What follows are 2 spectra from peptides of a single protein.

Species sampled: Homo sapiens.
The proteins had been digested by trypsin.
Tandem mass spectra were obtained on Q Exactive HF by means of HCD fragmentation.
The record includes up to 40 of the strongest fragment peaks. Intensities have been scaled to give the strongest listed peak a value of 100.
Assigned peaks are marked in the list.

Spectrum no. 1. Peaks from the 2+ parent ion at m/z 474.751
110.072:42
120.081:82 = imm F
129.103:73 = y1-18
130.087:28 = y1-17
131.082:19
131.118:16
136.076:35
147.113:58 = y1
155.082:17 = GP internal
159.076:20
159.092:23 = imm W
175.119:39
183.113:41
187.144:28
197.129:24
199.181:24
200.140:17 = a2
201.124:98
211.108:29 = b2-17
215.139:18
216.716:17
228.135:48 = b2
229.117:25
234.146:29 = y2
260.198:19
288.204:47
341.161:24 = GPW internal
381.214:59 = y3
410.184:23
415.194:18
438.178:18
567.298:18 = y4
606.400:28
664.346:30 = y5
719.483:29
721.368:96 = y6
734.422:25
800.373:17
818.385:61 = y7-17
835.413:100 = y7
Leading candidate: INGPWFSK, 99%

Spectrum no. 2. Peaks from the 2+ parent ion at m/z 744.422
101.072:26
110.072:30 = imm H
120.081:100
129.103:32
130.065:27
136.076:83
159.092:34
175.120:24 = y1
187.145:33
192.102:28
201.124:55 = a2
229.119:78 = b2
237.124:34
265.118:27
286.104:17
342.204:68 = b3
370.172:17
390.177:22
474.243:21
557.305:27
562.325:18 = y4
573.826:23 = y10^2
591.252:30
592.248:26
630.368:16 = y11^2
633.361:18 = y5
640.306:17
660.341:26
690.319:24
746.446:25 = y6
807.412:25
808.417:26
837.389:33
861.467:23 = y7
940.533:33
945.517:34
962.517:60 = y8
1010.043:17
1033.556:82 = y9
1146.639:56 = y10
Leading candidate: DIILATDLAHHLR, 99%
Apparently also in the isolation window: YTPSGQAGAAASESLFVSNHAY, 3+, precursor 743.35. Ions: 265.118: b2, 390.177: y3, 591.252: y5, 690.319: y6, 837.389: y7

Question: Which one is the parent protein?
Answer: cGMP-dependent 3',5'-cyclic phosphodiesterase (PDE2A, O00408).

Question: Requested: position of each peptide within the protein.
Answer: INGPWFSK (524-531), DIILATDLAHHLR (763-775).

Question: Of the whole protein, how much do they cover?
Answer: 2%, that is 21 of 941 residues.